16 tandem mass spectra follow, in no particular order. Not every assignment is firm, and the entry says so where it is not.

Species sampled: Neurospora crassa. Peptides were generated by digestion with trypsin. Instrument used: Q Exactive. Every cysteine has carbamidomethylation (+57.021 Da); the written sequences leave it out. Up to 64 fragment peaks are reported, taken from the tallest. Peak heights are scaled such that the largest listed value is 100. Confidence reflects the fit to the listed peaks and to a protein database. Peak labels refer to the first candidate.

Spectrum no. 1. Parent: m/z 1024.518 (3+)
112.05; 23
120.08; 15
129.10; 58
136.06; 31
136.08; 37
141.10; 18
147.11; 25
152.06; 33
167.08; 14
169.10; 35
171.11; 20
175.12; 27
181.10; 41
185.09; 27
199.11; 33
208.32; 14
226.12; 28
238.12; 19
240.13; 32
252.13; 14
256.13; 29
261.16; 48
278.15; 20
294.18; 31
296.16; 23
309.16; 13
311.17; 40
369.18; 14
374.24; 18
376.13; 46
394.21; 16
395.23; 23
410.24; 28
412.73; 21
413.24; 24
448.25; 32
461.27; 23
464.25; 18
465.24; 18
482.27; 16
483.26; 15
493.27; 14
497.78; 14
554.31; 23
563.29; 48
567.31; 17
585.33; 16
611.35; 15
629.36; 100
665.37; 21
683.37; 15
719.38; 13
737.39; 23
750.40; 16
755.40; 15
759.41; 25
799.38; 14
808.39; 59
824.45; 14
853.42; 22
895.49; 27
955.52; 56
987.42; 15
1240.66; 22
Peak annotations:
147.11 → y1
261.16 → y2
374.24 → y3
461.27 → y4
629.36 → y6
955.52 → y9
1240.66 → y12
808.39 → y15++
129.10 → y1-H2O
611.35 → y6-H2O
759.41 → y15-H3PO4++
799.38 → y15-H2O++
369.18 → b4-H2O
482.27 → b5-H2O
755.40 → b8-H2O
238.12 → int. PAS-H2O
240.13 → int. APA
256.13 → int. PAS
311.17 → int. APAA
376.13 → int. PPT[+79.9663]
410.24 → int. PAAAV
413.24 → int. TPTL
585.33 → int. PTLTTA
Possible peptides:
#1 STPTLTTAPAAAVTTAPPT[+79.9663]PSTPTQPASLNK isolated at M+1: likely, 80%

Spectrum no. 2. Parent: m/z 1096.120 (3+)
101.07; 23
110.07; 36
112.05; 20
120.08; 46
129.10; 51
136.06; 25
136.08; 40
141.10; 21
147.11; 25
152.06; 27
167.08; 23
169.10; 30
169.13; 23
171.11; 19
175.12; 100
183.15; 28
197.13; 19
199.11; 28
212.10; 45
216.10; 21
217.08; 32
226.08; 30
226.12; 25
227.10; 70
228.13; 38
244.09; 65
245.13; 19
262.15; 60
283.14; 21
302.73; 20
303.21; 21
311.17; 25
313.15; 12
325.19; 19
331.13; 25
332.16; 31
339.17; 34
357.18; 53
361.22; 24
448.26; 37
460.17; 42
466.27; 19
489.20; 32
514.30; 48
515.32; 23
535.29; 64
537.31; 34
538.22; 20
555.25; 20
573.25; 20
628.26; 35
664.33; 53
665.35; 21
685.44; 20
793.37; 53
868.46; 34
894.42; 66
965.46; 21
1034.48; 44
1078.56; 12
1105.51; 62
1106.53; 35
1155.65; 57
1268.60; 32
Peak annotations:
175.12 → y1
262.15 → y2
361.22 → y3
448.26 → y4
535.29 → y5
664.33 → y6
793.37 → y7
894.42 → y8
965.46 → y9
217.08 → b2
331.13 → b3
460.17 → b4
573.25 → b5
245.13 → y2-NH3
1034.48 → y10-H3PO4
1105.51 → y11-H3PO4
1268.60 → y12-H3PO4
555.25 → b5-H2O
244.09 → int. GAD
339.17 → int. NEL-H2O
357.18 → int. NEL
136.08 → Y immonium
Possible peptides:
#1 SENELMSVLNGADEDNNSYAS[+79.9663]ATEESSVSR isolated at M+1: confident, 99%
Theoretical neutral mass: 3284.3300 Da; Residues the ladder does not order: S1-E2, M6-S21

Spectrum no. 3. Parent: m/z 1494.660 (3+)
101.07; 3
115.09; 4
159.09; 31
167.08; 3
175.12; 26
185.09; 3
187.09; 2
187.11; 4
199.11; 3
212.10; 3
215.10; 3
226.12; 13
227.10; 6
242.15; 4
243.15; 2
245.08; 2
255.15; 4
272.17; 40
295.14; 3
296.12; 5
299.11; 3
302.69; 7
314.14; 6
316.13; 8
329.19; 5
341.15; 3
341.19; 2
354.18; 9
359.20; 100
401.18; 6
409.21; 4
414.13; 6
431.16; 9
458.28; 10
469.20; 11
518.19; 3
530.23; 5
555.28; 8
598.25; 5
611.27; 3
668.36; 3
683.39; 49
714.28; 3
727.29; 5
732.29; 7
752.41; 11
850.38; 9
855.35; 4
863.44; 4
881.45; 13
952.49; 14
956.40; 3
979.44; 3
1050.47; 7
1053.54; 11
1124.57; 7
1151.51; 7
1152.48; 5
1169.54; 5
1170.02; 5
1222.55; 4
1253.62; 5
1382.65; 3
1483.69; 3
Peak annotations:
175.12 → y1
272.17 → y2
359.20 → y3
458.28 → y4
683.39 → y6
850.38 → y7
979.44 → y8
1050.47 → y9
1151.51 → y10
1222.55 → y11
215.10 → b2
401.18 → b3
530.23 → b4
732.29 → b6
255.15 → y2-NH3
341.19 → y3-H2O
752.41 → y7-H3PO4
881.45 → y8-H3PO4
952.49 → y9-H3PO4
1053.54 → y10-H3PO4
1124.57 → y11-H3PO4
1253.62 → y12-H3PO4
1382.65 → y13-H3PO4
1483.69 → y14-H3PO4
1169.54 → y21-H3PO4++
714.28 → b6-H2O
187.11 → a2
167.08 → int. SP-H2O
185.09 → int. SP
199.11 → int. TP
226.12 → int. PQ
227.10 → int. PE
242.15 → int. LQ
245.08 → int. ED
296.12 → int. SPE-H2O
314.14 → int. SPE
316.13 → int. WE
354.18 → int. PQQ
431.16 → int. WED
469.20 → int. PQQD
518.19 → int. WEDS
555.28 → int. PESLQ
598.25 → int. PQQDE
668.36 → int. PESLQL
727.29 → int. PQQDEE
101.07 → Q immonium
159.09 → W immonium
Possible peptides:
#1 DVWEDSPESLQLQTEVSTPQQDEEQTEEATAES[+79.9663]PQVSPR isolated at M+2: likely, 80%

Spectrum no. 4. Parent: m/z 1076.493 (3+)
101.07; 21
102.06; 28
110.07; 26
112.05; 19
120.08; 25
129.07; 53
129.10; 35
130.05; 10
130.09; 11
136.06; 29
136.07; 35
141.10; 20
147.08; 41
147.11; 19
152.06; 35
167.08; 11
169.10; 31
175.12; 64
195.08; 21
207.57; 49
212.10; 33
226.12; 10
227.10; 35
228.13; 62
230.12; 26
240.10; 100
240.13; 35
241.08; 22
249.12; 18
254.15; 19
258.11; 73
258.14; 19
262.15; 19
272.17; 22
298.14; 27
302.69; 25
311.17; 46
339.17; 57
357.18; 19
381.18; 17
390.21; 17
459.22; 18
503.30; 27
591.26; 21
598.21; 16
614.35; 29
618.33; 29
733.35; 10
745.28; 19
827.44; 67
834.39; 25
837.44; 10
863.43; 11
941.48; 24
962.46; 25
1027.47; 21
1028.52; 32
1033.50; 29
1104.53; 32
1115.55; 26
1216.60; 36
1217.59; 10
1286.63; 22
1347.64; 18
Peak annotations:
175.12 → y1
827.44 → y8
941.48 → y9
1028.52 → y10
1115.55 → y11
1216.60 → y12
1347.64 → y13
357.18 → y7-NH3++
102.06 → E immonium
Possible peptides:
#1 S[+79.9663]APPTRTST[+79.9663]PAPAAAAGLTMTSSNPNAAAVER isolated at M+1: unlikely, 15%
#2 SAPPTRTS[+79.9663]T[+79.9663]PAPAAAAGLTMTSSNPNAAAVER isolated at M+1: unlikely, 10%
#3 SAPPT[+79.9663]RTST[+79.9663]PAPAAAAGLTMTSSNPNAAAVER isolated at M+1: unlikely, 5%
#4 S[+79.9663]APPTRTS[+79.9663]TPAPAAAAGLTMTSSNPNAAAVER isolated at M+1: unlikely, 5%
Localization is not certain.

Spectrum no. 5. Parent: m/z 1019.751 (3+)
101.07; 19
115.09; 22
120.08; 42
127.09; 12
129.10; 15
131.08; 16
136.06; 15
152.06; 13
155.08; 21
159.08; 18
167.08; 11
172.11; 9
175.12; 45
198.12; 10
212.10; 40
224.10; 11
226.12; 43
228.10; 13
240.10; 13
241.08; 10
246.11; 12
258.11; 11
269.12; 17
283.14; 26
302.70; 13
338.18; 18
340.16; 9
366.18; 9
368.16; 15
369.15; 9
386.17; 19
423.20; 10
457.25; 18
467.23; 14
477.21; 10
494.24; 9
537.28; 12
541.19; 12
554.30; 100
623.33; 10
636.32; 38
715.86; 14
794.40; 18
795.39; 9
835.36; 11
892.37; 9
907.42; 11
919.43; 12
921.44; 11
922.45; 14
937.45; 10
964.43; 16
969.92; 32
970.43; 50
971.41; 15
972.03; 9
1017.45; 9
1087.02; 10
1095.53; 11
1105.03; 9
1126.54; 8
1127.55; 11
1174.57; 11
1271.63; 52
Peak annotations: none
Possible peptides: no reliable match

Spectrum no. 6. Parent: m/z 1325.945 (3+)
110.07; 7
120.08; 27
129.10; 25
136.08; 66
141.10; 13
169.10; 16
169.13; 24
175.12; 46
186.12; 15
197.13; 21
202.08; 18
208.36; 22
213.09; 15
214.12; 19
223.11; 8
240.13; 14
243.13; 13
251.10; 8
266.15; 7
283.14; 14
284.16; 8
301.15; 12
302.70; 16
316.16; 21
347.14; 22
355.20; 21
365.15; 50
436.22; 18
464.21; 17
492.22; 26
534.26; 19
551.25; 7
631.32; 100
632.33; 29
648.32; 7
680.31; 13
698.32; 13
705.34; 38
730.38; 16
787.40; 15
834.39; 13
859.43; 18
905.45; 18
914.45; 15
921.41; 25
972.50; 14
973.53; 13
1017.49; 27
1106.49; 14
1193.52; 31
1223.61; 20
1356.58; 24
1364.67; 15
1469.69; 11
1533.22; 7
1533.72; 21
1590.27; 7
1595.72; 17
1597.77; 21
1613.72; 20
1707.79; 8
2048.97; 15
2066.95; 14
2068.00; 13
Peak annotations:
175.12 → y1
492.22 → y4
648.32 → y6
705.34 → y7
834.39 → y8
921.41 → y9
1106.49 → y11
1193.52 → y12
1356.58 → y13
1469.69 → y14
1613.72 → y16
251.10 → b2
365.15 → b3
464.21 → b4
551.25 → b5
698.32 → b6
1223.61 → b11
914.45 → b17++
1595.72 → y16-H2O
2048.97 → y21-H3PO4
1533.22 → y31-H3PO4++
347.14 → b3-H2O
680.31 → b6-H2O
1597.77 → b15-H2O
905.45 → b17-H2O++
223.11 → a2
436.22 → a4
169.13 → int. PV-CO
186.12 → int. NV-CO
197.13 → int. PV
202.08 → int. SN
213.09 → int. PD
214.12 → int. NV
283.14 → int. SNV-H2O
301.15 → int. SNV
110.07 → H immonium
120.08 → F immonium
136.08 → Y immonium
1533.72 → y31-H3PO4++ M+1
Possible peptides:
#1 YSNVSFIGAQRPHGTPDPVS[+79.9663]AVGSLYSNASEGGVGMER isolated at M+2: possible, 55%
#2 YSNVSFIGAQRPHGT[+79.9663]PDPVSAVGSLYSNASEGGVGMER isolated at M+2: unlikely, 30%
#3 YSNVSFIGAQRPHGTPDPVSAVGS[+79.9663]LYSNASEGGVGMER isolated at M+2: unlikely, 10%
Localization is not certain.

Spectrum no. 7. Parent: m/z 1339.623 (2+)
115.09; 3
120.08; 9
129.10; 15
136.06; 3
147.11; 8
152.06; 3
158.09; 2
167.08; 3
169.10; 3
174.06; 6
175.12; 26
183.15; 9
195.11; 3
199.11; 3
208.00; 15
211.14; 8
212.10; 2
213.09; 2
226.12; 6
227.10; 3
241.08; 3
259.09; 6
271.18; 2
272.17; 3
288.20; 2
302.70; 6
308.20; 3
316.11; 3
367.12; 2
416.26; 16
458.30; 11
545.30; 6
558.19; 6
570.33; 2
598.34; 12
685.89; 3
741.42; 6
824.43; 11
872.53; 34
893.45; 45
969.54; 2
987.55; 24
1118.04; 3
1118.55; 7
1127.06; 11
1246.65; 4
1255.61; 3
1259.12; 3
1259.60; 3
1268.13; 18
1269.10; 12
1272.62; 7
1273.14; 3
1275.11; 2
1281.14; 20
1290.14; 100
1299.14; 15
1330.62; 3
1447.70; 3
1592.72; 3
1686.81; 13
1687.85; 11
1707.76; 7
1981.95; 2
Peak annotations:
175.12 → y1
288.20 → y2
416.26 → y3
545.30 → y4
872.53 → y7
987.55 → y8
1246.65 → y11
1447.70 → y13
1686.81 → y16
598.34 → b6
824.43 → b8
158.09 → y1-NH3
271.18 → y2-NH3
741.42 → y6-H2O
969.54 → y8-H2O
1981.95 → y19-H3PO4
1118.04 → y21-H3PO4++
893.45 → b9-H3PO4
1592.72 → b17-H3PO4
1707.76 → b18-H3PO4
129.10 → a2
570.33 → a6
1290.14 → precursor-H3PO4++
1330.62 → precursor-NH3++
169.10 → int. PA
199.11 → int. PE-CO
227.10 → int. PE
1118.55 → y21-H3PO4++ M+1
Possible peptides:
#1 VGTSPRPES[+79.9663]PAASNSGDDLTIEQLR isolated at M+1: confident, 98%
Theoretical neutral mass: 2676.2392 Da; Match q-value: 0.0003; Residues the ladder does not order: V1-R6, P7-E8, P10-A12, S13-N14, S15-D17, L19-I21

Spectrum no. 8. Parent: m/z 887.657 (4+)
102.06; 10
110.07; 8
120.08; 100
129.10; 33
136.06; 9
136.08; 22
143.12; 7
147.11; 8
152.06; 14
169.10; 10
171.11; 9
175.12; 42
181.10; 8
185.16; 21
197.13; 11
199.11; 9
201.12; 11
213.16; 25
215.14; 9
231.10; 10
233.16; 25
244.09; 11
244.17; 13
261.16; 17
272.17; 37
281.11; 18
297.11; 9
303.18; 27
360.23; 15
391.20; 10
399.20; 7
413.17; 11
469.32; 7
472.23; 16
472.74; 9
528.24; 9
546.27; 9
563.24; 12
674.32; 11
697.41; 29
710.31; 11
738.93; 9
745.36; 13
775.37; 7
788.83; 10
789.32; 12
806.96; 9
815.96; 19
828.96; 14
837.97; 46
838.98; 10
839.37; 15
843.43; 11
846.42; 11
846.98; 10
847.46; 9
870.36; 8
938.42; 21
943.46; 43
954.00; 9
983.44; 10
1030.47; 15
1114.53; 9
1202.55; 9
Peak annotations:
175.12 → y1
303.18 → y3
546.27 → y5
674.32 → y6
745.36 → y7
943.46 → y9
472.23 → y9++
1114.53 → b10
870.36 → b8-H2O
983.44 → b9-H2O
244.09 → int. EGG
399.20 → int. IGNN
102.06 → E immonium
120.08 → F immonium
Possible peptides:
#1 RTS[+79.9663]FGTASLIGNNLEEGGITESDSSPTAQQDGAR isolated at M+1: unlikely, 20%
#2 RT[+79.9663]SFGTASLIGNNLEEGGITESDSSPTAQQDGAR isolated at M+1: unlikely, 15%
#3 RTSFGT[+79.9663]ASLIGNNLEEGGITESDSSPTAQQDGAR isolated at M+1: unlikely, 15%
#4 RTSFGTAS[+79.9663]LIGNNLEEGGITESDSSPTAQQDGAR isolated at M+1: unlikely, 10%
Localization is not certain.

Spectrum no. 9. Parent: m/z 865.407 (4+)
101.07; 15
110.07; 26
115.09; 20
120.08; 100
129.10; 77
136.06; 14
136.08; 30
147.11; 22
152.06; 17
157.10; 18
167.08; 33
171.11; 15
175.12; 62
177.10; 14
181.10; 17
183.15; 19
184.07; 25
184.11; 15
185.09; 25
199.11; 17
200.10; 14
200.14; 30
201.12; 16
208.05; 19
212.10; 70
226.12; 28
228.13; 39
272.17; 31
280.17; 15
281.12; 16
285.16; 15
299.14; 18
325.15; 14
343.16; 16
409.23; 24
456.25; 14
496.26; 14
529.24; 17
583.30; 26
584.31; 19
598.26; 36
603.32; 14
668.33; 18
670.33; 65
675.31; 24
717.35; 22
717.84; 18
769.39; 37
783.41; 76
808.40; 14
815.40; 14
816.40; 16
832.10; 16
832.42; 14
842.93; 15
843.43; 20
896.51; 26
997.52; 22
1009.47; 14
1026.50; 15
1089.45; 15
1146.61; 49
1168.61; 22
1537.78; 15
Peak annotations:
175.12 → y1
409.23 → y3
496.26 → y4
583.30 → y5
670.33 → y6
783.41 → y7
896.51 → y8
1168.61 → y11
1537.78 → y15
769.39 → y15++
842.93 → y16++
832.42 → y25+++
529.24 → b4
598.26 → b5-H3PO4
808.40 → b7-H3PO4
1089.45 → b10-H2O
228.13 → int. IGG
281.12 → int. SPN-H2O
299.14 → int. SPN
343.16 → int. PSSA
456.25 → int. PSSAL
603.32 → int. PSSALF
101.07 → Q immonium
110.07 → H immonium
120.08 → F immonium
843.43 → y16++ M+1
Possible peptides:
#1 ERQDS[+79.9663]PIGGSPNPSSALFPSNAGNTILSSSPHR isolated at M+1: likely, 75%
#2 ERQDSPIGGS[+79.9663]PNPSSALFPSNAGNTILSSSPHR isolated at M+1: unlikely, 10%
Localization is not certain.

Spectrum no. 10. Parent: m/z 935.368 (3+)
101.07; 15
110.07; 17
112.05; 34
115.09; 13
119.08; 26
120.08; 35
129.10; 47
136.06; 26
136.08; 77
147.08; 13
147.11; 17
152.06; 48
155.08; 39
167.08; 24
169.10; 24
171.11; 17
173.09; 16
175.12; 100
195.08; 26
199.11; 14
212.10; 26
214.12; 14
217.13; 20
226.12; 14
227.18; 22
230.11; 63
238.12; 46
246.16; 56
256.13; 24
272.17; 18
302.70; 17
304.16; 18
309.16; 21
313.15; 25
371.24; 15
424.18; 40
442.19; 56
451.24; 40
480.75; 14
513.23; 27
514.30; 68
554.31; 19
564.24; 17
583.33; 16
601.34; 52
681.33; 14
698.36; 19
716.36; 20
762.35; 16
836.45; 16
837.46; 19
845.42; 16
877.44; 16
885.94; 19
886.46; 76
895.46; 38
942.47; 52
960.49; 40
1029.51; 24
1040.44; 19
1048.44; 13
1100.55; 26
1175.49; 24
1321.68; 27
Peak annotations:
175.12 → y1
304.16 → y2
514.30 → y4
601.34 → y5
716.36 → y6
960.49 → y8
480.75 → y8++
564.24 → y9++
230.11 → b2
583.33 → y5-H2O
698.36 → y6-H2O
845.42 → y7-H2O
942.47 → y8-H2O
1029.51 → y9-H3PO4
1100.55 → y10-H3PO4
212.10 → b2-H2O
313.15 → b3-H2O
442.19 → b4-H2O
513.23 → b5-H2O
155.08 → int. PG
173.09 → int. AT
238.12 → int. PGT-H2O
256.13 → int. PGT
101.07 → Q immonium
120.08 → F immonium
136.08 → Y immonium
Possible peptides:
#1 TQTEATSDS[+79.9663]YPGTADAS[+79.9663]PFDSPLER isolated at M+1: unlikely, 20%
#2 TQTEATSDSYPGT[+79.9663]ADAS[+79.9663]PFDSPLER isolated at M+1: unlikely, 20%
#3 TQT[+79.9663]EATSDSYPGTADAS[+79.9663]PFDSPLER isolated at M+1: unlikely, 15%
#4 TQTEATS[+79.9663]DSYPGTADAS[+79.9663]PFDSPLER isolated at M+1: unlikely, 10%
Localization is not certain.

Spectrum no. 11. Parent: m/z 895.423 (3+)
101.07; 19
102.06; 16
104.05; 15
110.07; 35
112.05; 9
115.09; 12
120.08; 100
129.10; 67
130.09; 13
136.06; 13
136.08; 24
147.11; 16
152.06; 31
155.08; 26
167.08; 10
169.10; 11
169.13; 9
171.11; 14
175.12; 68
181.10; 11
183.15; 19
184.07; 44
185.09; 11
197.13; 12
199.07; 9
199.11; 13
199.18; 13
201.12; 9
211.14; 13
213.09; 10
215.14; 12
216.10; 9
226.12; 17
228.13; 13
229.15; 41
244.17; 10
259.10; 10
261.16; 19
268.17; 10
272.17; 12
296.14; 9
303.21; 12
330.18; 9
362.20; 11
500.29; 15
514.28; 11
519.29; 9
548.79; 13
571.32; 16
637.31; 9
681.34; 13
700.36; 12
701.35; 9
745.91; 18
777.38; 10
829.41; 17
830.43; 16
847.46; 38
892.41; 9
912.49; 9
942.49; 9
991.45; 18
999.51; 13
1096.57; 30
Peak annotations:
175.12 → y1
500.29 → y4
571.32 → y5
700.36 → y6
829.41 → y7
942.49 → y8
999.51 → y9
1096.57 → y10
548.79 → y10++
268.17 → int. PGI
102.06 → E immonium
104.05 → M immonium
120.08 → F immonium
Possible peptides:
#1 LVKT[+79.9663]ISEDDEMVFPGIEEAPLDR isolated at M+1: possible, 50%
#2 LVKTIS[+79.9663]EDDEMVFPGIEEAPLDR isolated at M+1: possible, 40%
Localization is not certain.

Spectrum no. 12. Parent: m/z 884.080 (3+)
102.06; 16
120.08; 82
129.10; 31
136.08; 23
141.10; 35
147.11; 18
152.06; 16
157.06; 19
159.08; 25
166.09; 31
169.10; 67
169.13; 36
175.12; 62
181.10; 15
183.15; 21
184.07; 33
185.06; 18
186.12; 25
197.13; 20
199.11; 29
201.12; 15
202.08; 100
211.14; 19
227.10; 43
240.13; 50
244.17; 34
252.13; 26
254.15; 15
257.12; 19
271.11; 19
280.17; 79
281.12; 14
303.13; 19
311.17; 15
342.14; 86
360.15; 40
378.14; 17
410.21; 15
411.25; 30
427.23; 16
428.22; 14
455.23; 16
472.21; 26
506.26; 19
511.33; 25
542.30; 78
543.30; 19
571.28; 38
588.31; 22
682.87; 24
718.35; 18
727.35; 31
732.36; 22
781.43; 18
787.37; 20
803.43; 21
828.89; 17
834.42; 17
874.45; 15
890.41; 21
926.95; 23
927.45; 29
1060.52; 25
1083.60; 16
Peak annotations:
175.12 → y1
588.31 → y6
1083.60 → y10
542.30 → y10++
202.08 → b2
303.13 → b3
571.28 → y6-NH3
428.22 → y8-H2O++
682.87 → y13-H3PO4++
787.37 → y14-NH3++
184.07 → b2-H2O
185.06 → b2-NH3
240.13 → int. PAA
102.06 → E immonium
Possible peptides:
#1 SNTPAASMADLQPTT[+79.9663]PIERPGTSAR isolated at M+1: likely, 65%
#2 SNTPAASMADLQPT[+79.9663]TPIERPGTSAR isolated at M+1: unlikely, 20%
Localization is not certain.

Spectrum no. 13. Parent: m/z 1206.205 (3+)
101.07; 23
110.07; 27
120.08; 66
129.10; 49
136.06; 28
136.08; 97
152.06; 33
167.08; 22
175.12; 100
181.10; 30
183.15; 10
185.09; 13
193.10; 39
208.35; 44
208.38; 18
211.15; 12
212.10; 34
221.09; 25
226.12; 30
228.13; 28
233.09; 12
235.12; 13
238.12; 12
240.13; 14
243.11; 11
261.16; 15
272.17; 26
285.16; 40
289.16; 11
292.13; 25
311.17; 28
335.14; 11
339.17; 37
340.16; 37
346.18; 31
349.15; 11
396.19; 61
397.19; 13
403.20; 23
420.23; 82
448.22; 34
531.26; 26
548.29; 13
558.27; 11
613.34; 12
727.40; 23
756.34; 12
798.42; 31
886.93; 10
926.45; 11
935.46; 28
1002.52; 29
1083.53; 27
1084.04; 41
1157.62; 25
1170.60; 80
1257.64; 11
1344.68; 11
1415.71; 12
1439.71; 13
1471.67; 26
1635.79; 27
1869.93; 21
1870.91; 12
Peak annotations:
175.12 → y1
613.34 → y5
798.42 → y7
1002.52 → y9
1170.60 → y11
1257.64 → y12
1344.68 → y13
1415.71 → y14
1635.79 → y16
886.93 → y17++
1869.93 → y18
935.46 → y18++
1083.53 → y21++
228.13 → b3
285.16 → b4
448.22 → b5
926.45 → y18-H2O++
558.27 → b6-H2O
420.23 → a5
226.12 → int. PAG
292.13 → int. GYA
340.16 → int. QPN
349.15 → int. GYQ
101.07 → Q immonium
110.07 → H immonium
120.08 → F immonium
136.08 → Y immonium
Possible peptides:
#1 GGLGYQPNQYGM[+15.9949]S[+79.9663]PQAPHGYASSPAGFGQSTLHR isolated at M+2: likely, 75%
#2 GGLGYQPNQY[+79.9663]GM[+15.9949]SPQAPHGYASSPAGFGQSTLHR isolated at M+2: unlikely, 10%
Localization is not certain.

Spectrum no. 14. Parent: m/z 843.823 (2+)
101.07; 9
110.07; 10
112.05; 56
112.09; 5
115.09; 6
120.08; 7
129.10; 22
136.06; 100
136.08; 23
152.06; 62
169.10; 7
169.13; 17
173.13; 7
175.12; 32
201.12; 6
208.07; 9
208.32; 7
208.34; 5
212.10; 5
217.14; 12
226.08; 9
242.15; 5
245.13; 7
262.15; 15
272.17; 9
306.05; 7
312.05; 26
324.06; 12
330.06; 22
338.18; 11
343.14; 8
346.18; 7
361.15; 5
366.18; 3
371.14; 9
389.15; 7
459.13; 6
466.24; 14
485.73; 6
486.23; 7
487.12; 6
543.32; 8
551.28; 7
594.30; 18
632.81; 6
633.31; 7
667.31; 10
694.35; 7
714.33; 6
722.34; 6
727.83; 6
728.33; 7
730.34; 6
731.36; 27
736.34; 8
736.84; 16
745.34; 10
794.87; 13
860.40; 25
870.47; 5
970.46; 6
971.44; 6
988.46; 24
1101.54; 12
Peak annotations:
175.12 → y1
338.18 → y2
466.24 → y3
594.30 → y4
731.36 → y5
860.40 → y6
988.46 → y7
1101.54 → y8
551.28 → y8++
632.81 → y9++
714.33 → y5-NH3
970.46 → y7-H2O
971.44 → y7-NH3
485.73 → y7-H2O++
486.23 → y7-NH3++
667.31 → y10-H3PO4++
324.06 → b3-H3PO4
487.12 → b4-H3PO4
101.07 → Q immonium
110.07 → H immonium
112.09 → R-NH3 immonium
136.08 → Y immonium
633.31 → y9++ M+1
Possible peptides:
#1 SS[+79.9663]S[+79.9663]YLQEHQQYR isolated at M+1: possible, 60%
#2 S[+79.9663]SS[+79.9663]YLQEHQQYR isolated at M+1: unlikely, 30%
Localization is not certain.

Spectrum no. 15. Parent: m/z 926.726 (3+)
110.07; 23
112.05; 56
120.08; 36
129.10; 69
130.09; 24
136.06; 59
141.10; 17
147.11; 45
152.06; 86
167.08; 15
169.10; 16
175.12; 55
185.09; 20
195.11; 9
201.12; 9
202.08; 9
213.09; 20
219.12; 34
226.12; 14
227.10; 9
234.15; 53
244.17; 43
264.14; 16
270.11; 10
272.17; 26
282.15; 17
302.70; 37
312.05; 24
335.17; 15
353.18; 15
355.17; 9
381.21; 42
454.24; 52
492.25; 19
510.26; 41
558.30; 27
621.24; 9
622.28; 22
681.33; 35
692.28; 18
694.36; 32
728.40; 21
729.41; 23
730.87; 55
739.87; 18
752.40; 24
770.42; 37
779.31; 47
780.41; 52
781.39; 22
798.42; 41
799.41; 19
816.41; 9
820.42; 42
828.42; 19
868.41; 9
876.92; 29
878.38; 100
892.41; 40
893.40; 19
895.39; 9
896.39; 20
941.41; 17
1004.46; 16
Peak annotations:
147.11 → y1
234.15 → y2
381.21 → y3
510.26 → y4
820.42 → y7
941.41 → y18++
896.39 → b8
129.10 → y1-H2O
130.09 → y1-NH3
492.25 → y4-H2O
353.18 → y6-H2O++
1004.46 → y9-H3PO4
892.41 → y18-H3PO4++
355.17 → b3-H3PO4
454.24 → b4-H3PO4
621.24 → b5-H2O
692.28 → b6-H2O
779.31 → b7-H2O
798.42 → b8-H3PO4
878.38 → b8-H2O
226.12 → int. AGP
264.14 → int. PPS-H2O
270.11 → int. GPD
282.15 → int. PPS
120.08 → F immonium
Possible peptides:
#1 RES[+79.9663]VSASVPPSAGPDSADS[+79.9663]PNVEFSK isolated at M+1: likely, 70%
#2 RES[+79.9663]VSASVPPS[+79.9663]AGPDSADSPNVEFSK isolated at M+1: unlikely, 10%
#3 RES[+79.9663]VSASVPPSAGPDS[+79.9663]ADSPNVEFSK isolated at M+1: unlikely, 5%
Localization is not certain.

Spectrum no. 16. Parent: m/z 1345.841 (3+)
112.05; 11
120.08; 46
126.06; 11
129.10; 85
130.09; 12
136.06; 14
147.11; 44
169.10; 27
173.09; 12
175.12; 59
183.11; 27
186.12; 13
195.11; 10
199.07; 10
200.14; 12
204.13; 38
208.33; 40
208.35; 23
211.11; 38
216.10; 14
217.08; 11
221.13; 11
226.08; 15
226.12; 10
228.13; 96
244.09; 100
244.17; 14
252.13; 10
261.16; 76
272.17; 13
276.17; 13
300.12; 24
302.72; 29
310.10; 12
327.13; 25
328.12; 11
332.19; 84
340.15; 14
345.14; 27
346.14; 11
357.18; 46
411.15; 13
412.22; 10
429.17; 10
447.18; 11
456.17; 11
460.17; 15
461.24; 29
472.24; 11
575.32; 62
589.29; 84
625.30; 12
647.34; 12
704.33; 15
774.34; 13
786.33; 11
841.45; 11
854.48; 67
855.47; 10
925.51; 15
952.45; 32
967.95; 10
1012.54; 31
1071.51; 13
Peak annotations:
147.11 → y1
204.13 → y2
261.16 → y3
332.19 → y4
461.24 → y5
589.29 → y7
704.33 → y8
228.13 → b2
357.18 → b3
129.10 → y1-H2O
130.09 → y1-NH3
186.12 → y2-H2O
211.11 → b2-NH3
340.15 → b3-NH3
200.14 → a2
244.09 → int. DGA
327.13 → int. NET-H2O
345.14 → int. NET
120.08 → F immonium
Possible peptides:
#1 INETDTFGPNEDGDCGFEFDEDRDS[+79.9663]EEEDGAEAGGK isolated at M+2: possible, 60%
#2 INETDT[+79.9663]FGPNEDGDCGFEFDEDRDSEEEDGAEAGGK isolated at M+2: unlikely, 25%
Localization is not certain.